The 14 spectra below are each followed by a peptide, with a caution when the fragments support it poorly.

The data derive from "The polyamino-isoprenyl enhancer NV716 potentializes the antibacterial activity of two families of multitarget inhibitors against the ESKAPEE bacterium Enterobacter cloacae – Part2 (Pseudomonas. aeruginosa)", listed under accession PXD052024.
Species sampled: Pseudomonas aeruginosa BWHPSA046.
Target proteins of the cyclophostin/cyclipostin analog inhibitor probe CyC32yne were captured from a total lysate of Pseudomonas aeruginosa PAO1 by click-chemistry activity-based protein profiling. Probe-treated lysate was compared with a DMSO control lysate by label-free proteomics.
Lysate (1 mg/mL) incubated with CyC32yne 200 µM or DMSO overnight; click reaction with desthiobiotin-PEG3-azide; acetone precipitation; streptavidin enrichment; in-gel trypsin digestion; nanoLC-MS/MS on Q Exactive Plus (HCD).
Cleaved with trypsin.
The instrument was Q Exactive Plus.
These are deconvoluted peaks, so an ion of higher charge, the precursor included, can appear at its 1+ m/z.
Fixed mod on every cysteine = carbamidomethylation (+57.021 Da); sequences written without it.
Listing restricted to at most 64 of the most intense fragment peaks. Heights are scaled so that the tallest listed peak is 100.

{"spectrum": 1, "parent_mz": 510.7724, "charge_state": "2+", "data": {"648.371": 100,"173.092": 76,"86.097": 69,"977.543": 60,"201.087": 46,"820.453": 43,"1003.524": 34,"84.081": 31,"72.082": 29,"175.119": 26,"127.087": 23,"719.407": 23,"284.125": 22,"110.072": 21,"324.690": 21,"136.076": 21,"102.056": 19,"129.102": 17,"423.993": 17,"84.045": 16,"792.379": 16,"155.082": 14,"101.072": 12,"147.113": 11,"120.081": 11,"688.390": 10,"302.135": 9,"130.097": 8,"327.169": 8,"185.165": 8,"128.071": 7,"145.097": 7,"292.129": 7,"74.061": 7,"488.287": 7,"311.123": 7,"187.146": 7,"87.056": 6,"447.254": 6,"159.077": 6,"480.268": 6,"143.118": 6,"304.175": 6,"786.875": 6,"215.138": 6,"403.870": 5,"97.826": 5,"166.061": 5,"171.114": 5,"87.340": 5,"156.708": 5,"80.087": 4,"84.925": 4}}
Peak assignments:
147.113 y1 +K
648.371 y5
324.690 y5^2+
719.407 y6 +A
820.453 y7 +T
201.087 b2 +AE
302.135 b3 +T
129.102 y1-H2O
284.125 b3-H2O
173.092 a2
74.061 immonium T
84.045 immonium E-H2O
84.081 immonium K-NH3
86.097 immonium L/I
101.072 immonium Q
102.056 immonium E
136.076 immonium Y
Putative IDs:
  AETAPYLQK (0.60)

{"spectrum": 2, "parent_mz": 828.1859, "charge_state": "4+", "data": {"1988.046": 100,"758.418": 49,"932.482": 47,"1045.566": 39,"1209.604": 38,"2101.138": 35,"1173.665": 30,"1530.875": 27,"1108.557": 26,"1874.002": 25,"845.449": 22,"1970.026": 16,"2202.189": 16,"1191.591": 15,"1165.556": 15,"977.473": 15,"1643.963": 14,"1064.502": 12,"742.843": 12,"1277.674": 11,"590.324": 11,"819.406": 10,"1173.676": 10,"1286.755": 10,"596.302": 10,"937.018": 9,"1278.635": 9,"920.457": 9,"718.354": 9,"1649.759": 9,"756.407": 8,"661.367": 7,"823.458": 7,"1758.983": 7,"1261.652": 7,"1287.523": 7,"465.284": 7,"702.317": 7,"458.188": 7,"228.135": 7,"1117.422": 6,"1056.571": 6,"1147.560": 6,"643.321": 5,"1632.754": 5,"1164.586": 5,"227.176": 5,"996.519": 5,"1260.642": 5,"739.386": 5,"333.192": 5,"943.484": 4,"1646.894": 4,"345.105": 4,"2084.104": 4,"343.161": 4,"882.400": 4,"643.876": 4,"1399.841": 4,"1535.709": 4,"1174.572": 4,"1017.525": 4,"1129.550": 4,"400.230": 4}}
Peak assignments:
590.324 y5
661.367 y6 +A
758.418 y7 +P
845.449 y8 +S
932.482 y9 +S
1045.566 y10 +L
1173.665 y11 +K
1286.755 y12 +I
643.876 y12^2+
1399.841 y13 +L
1530.875 y14 +M
1643.963 y15 +I
1758.983 y16 +D
937.018 y17^2+ +N
1988.046 y18 +D
2101.138 y19 +L
2202.189 y20 +T
227.176 b2 +II
465.284 b4 +TH
1108.557 b10
1209.604 b11 +T
2084.104 y19-NH3
1191.591 b11-H2O
596.302 b11-H2O^2+
1649.759 b15-NH3
228.135 int. LN
343.161 int. LDN
345.105 int. DND
458.188 int. LDND
Putative IDs:
  IITHPNFNGNTLDNDIMLIKLSSPATLNSR (0.99)
Elemental formula: C144H237N41O46S | Monoisotopic mass: 3308.7187 Da | Error: -1.3 ppm | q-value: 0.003

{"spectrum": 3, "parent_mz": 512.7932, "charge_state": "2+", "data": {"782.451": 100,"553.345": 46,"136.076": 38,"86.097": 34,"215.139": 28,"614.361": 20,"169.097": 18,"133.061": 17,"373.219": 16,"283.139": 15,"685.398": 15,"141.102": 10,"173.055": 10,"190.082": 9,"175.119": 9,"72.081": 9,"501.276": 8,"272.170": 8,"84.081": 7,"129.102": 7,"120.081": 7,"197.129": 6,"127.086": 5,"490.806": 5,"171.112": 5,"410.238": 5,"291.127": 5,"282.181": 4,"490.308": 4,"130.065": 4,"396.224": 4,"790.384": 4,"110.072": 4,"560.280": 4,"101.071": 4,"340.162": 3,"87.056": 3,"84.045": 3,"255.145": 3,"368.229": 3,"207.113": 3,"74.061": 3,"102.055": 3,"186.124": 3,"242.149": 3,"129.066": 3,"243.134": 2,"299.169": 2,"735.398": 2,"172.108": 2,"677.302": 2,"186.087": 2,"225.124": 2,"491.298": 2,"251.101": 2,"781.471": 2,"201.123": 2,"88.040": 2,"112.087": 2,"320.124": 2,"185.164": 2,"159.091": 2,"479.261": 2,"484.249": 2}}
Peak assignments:
175.119 y1 +R
373.219 y3 +PT
501.276 y4 +Q
614.361 y5 +L
685.398 y6 +A
782.451 y7 +P
243.134 b2 +EI
484.249 y4-NH3
299.169 y5-NH3^2+
225.124 b2-H2O
102.055 a1
215.139 a2
141.102 int. PA-CO
169.097 int. PA
242.149 int. LQ
282.181 int. IPA
410.238 int. PALQ
74.061 immonium T
84.045 immonium E-H2O
86.097 immonium L/I
101.071 immonium Q
112.087 immonium R-NH3
Putative IDs:
  EIPALQPTR (0.85)
  EIPALQTPR (0.10)
Elemental formula: C45H77N13O14 | Monoisotopic mass: 1023.5713 Da | Error: +0.5 ppm | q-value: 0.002

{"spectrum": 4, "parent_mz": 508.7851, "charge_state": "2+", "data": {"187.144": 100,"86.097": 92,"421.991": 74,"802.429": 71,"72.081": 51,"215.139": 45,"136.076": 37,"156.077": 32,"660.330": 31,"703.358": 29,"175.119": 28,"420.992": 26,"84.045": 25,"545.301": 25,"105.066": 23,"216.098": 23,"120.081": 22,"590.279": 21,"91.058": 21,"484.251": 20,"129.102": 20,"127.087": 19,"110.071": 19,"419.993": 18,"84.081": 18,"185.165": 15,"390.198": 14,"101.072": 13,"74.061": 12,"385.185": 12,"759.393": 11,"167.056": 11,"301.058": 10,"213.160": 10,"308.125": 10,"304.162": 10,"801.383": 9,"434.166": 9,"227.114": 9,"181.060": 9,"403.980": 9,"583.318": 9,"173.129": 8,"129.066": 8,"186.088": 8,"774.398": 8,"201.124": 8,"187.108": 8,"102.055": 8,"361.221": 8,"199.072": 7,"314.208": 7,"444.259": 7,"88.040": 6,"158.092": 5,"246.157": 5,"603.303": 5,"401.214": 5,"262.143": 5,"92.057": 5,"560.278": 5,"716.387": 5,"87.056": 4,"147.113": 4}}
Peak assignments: no ion series assigned
Putative IDs: unknown

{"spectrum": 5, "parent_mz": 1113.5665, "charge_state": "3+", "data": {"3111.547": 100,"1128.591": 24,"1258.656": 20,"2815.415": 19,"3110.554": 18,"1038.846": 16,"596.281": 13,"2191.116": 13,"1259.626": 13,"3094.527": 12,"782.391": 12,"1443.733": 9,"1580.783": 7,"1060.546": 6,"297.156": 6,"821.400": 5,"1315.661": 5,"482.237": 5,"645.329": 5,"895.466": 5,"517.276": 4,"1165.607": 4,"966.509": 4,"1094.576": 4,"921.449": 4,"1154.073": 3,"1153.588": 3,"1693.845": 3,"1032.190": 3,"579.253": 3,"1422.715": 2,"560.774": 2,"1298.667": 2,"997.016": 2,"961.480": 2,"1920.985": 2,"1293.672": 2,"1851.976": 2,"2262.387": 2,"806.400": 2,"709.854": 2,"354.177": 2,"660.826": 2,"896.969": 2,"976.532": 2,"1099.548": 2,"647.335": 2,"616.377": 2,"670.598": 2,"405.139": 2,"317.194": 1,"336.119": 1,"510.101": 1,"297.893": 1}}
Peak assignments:
317.194 y3 +AAR
517.276 y5 +AE
645.329 y6 +Q
782.391 y7 +H
895.466 y8 +L
966.509 y9 +A
1094.576 y10 +Q
1165.607 y11 +A
1293.672 y12 +Q
647.335 y12^2+
1422.715 y13 +E
1580.783 y15 +SA
1693.845 y16 +L
896.969 y17^2+ +V
1920.985 y19 +AG
1060.546 y22^2+ +GAA
2191.116 y23 +A
1153.588 y24^2+ +D
1258.656 y26^2+ +PI
1315.661 y27^2+ +N
2815.415 y29 +GQ
1443.733 y30^2+ +A
3111.547 y32 +PQ
3094.527 y32-NH3
1259.626 b13-NH3
297.156 int. PQA
354.177 int. QPQ
482.237 int. PQAGQ
596.281 int. PQAGQN
Putative IDs:
  VQPQAGQNPIDAGAAAGVLSAEQAQALHQAEAAR (0.99)
Elemental formula: C140H228N46O49 | Monoisotopic mass: 3337.6763 Da | Error: +0.4 ppm | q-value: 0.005

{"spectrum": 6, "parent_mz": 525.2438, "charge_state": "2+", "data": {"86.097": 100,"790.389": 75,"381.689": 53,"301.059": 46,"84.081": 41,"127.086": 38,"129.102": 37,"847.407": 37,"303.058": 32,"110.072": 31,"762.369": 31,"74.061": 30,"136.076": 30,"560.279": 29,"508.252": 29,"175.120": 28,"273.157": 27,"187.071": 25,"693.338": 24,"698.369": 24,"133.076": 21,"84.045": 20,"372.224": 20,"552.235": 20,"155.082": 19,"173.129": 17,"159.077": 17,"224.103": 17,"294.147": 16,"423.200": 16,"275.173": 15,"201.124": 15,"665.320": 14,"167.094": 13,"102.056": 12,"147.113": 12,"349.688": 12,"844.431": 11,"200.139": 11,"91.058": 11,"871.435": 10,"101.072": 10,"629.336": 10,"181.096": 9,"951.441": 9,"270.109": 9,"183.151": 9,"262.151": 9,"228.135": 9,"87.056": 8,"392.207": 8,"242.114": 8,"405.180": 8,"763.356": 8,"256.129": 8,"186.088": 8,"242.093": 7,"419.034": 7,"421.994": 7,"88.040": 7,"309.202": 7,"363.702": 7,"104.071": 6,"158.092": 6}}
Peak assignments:
147.113 y1 +K
294.147 y2 +M[Oxidation]
552.235 y4 +EE
665.320 y5 +L
762.369 y6 +P
381.689 y6^2+
187.071 b2 +EG
129.102 y1-H2O
405.180 y3-H2O
698.369 y6-CH4SO
349.688 y6-CH4SO^2+
270.109 b3-H2O
102.056 a1
159.077 a2
256.129 int. GTP
74.061 immonium T
84.045 immonium E-H2O
84.081 immonium K-NH3
86.097 immonium L/I
Putative IDs:
  EGTPLEEM[Oxidation]K (0.90)
Elemental formula: C43H72N10O18S | Monoisotopic mass: 1048.4747 Da | Error: -1.6 ppm | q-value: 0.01

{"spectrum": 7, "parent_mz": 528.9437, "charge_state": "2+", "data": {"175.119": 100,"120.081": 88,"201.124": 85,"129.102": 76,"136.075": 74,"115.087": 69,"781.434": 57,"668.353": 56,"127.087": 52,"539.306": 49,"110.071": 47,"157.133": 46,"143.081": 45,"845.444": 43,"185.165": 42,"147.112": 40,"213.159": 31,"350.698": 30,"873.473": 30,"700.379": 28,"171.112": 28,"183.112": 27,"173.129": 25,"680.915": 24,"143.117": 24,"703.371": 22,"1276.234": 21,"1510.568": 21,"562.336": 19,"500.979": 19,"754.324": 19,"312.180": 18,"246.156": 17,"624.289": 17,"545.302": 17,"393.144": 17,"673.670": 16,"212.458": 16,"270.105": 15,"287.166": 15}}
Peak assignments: no ion series assigned
Putative IDs: unidentified

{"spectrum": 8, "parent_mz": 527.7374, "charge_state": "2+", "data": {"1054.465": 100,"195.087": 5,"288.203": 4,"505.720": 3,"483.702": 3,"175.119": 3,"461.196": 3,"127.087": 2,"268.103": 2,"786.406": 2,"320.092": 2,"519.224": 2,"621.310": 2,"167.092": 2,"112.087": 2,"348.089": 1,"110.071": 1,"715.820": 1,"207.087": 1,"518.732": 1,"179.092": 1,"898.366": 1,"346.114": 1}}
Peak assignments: no ion series assigned
Putative IDs: unidentified

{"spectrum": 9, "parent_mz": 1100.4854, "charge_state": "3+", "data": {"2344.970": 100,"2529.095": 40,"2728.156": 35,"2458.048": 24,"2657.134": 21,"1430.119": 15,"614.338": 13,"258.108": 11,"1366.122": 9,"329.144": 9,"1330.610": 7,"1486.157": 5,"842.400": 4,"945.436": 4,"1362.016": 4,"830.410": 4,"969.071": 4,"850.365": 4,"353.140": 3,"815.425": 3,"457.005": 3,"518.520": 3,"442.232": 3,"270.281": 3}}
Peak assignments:
614.338 y5
830.410 y7 +TD
945.436 y8 +D
2344.970 y20
2458.048 y21 +L
2529.095 y22 +A
1486.157 y26^2+
258.108 b3 +DAA
329.144 b4 +A
442.232 b5 +L
Putative IDs:
  DAAALEAEALPNDESLEQDEQDDTDGERPR (0.90)
Elemental formula: C132H207N39O60 | Monoisotopic mass: 3298.4345 Da | Error: -0.1 ppm | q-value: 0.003

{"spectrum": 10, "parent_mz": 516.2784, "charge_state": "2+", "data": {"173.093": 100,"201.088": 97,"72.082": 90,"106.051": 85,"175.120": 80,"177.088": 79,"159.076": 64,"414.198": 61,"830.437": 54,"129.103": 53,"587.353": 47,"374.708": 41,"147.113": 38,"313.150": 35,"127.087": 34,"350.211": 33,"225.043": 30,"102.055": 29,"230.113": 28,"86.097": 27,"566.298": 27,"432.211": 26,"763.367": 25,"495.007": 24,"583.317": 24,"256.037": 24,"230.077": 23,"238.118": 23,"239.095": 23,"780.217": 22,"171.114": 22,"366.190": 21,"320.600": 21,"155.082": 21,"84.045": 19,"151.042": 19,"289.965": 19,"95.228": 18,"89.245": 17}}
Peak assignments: no ion series assigned
Putative IDs: no confident match

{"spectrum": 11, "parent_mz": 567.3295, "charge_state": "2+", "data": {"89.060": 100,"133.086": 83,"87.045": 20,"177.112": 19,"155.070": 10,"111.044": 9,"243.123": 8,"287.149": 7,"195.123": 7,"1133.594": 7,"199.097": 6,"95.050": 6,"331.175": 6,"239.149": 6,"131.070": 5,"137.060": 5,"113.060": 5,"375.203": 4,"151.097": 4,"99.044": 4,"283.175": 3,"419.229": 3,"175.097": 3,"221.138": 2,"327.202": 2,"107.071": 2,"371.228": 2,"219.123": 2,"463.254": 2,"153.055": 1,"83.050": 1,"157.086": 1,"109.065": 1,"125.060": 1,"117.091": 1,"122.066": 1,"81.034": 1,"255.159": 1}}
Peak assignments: no ion series assigned
Putative IDs: unidentified

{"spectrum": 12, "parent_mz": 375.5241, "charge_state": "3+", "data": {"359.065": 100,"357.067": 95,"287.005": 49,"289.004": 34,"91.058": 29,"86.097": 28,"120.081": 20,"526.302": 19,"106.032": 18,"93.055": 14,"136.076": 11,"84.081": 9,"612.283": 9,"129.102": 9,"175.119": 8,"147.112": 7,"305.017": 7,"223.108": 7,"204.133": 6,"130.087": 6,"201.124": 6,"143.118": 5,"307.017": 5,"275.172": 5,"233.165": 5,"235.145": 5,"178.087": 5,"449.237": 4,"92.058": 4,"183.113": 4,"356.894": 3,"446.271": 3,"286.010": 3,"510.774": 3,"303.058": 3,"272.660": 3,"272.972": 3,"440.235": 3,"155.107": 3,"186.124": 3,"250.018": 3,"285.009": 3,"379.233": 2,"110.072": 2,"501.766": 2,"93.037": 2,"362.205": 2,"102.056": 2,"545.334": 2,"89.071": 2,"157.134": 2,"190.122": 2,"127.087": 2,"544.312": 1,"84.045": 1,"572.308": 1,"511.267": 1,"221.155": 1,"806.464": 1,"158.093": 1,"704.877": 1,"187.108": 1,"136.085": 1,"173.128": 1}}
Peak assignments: no ion series assigned
Putative IDs: unknown

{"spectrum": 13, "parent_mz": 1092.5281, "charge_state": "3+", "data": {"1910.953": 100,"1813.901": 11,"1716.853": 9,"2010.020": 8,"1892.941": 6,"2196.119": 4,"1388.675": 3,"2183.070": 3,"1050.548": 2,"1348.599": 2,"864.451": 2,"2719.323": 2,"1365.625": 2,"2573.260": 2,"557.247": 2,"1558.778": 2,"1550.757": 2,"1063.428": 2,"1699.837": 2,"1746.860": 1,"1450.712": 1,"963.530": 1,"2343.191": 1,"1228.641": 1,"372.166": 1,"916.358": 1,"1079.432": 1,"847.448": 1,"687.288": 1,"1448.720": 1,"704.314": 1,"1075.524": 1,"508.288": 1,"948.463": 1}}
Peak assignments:
508.288 y4
864.451 y7 +NLE
963.530 y8 +V
1228.641 y10 +HQ
1388.675 y11 +C
1558.778 y13 +GI
1716.853 y15 +GT
1813.901 y16 +P
1910.953 y17 +P
2010.020 y18 +V
2196.119 y20 +SV
2343.191 y21 +F
2719.323 y24 +FDN
372.166 b3 +WGQ
557.247 b5 +NA
704.314 b6 +F
1365.625 b12
1892.941 y17-H2O
687.288 b6-NH3
916.358 b8-NH3
1063.428 b9-NH3
1348.599 b12-NH3
Putative IDs:
  WGQNAFDNFSVVPPGTGICHQVNLEYLGR (0.99)
Elemental formula: C147H215N41O43S | Monoisotopic mass: 3274.5618 Da | Error: +0.2 ppm | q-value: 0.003

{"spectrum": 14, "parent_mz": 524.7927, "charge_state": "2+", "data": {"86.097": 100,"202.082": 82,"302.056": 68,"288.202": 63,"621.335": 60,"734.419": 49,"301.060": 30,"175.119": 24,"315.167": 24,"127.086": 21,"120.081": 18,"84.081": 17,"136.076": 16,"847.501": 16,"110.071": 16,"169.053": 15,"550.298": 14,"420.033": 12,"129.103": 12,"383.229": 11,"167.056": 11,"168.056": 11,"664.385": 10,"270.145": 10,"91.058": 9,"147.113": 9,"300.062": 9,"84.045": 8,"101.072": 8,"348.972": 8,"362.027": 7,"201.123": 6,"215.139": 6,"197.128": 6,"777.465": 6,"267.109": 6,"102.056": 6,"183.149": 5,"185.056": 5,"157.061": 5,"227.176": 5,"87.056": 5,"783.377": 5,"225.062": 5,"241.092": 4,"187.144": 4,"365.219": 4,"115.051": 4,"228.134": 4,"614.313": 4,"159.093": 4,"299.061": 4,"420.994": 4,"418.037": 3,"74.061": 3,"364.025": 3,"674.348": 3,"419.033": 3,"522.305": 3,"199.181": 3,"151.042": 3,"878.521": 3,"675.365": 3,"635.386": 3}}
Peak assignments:
175.119 y1 +R
288.202 y2 +L
550.298 y4 +FD
621.335 y5 +A
734.419 y6 +L
847.501 y7 +L
202.082 b2 +SN
315.167 b3 +L
185.056 b2-NH3
199.181 int. LL-CO
227.176 int. LL
228.134 int. NL
86.097 immonium L/I
87.056 immonium N
120.081 immonium F
Putative IDs:
  SNLLAFDLR (0.95)
Elemental formula: C47H77N13O14 | Monoisotopic mass: 1047.5713 Da | Error: -0.4 ppm | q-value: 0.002